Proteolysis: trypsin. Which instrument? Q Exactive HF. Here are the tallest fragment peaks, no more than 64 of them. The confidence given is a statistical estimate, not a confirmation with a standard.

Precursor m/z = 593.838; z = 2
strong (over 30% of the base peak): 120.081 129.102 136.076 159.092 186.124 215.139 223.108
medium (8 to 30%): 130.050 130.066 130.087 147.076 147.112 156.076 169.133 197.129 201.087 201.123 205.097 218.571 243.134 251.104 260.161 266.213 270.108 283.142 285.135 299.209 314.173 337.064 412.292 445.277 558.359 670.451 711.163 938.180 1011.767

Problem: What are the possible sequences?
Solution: ELAESVIGKIQ
ID confidence: 98%

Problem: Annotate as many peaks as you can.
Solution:
130.050 → y1-NH3
147.076 → y1
215.139 → a2
243.134 → b2
260.161 → y2
299.209 → internal IGK
314.173 → b3
412.292 → internal IGKI
445.277 → y4
558.359 → y5